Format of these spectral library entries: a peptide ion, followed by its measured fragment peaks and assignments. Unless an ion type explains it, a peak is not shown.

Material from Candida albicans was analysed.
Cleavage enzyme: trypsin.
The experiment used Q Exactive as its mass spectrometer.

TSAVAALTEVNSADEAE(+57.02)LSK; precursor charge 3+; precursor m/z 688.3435
147.112 41 y1
171.076 46 b2-H2O
189.087 24 b2
234.145 39 y2
242.113 75 b3-H2O
242.149 27 internal-AVA
260.124 26 b3
347.231 37 y3
359.193 26 b4
501.269 40 b6
515.287 25 y4-H2O
533.295 40 y4
604.331 51 y5
733.367 64 y6
826.439 25 b9-H2O
848.396 100 y7
919.446 58 y8
1006.463 59 y9
1039.539 30 b11-H2O
1103.488 35 y10-NH3
1120.513 77 y10
1219.589 38 y11
Confidence: fairly high, 90%

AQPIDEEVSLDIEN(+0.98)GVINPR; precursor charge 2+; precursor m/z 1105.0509
175.119 4 y1
183.076 3 b2-NH3
183.149 19 internal-PI-CO
200.103 9 b2
211.145 6 internal-PI
245.077 3 internal-DE
255.145 3 y2-NH3
272.172 11 y2
297.157 3 b3
326.171 25 internal-PID
369.187 3 y3-NH3
374.121 6 internal-DEE
386.214 14 y3
455.216 15 internal-PIDE
473.188 4 internal-DEEV
499.302 6 y4
584.256 31 internal-PIDEE
598.370 2 y5
636.306 3 b6-H2O
655.393 71 y6
683.324 20 internal-PIDEEV
753.382 5 y7-NH3
770.422 33 y7
783.354 7 b7
882.431 4 b8
899.457 19 y8
1012.543 33 y9
1110.559 3 y10-NH3
1127.571 51 y10
1240.648 31 y11
1327.686 100 y12
1426.758 42 y13
1537.774 4 y14-H2O
1555.801 18 y14
1684.831 13 y15
1799.883 29 y16
Confidence: high, 99%

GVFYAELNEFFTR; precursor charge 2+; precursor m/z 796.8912
120.081 53 immonium F
129.102 10 a2
136.075 13 immonium Y
157.097 3 b2
175.118 8 y1
207.113 4 internal-YA-CO
235.108 4 internal-YA
247.145 3 internal-VF
283.143 19 internal-FY-CO
304.166 11 b3
311.141 6 internal-FY
382.176 7 internal-FYA
423.235 8 y3
570.307 15 y4
813.395 35 y6
926.475 29 y7
1055.507 38 y8
1126.554 100 y9
1289.624 26 y10
Confidence: high, 99%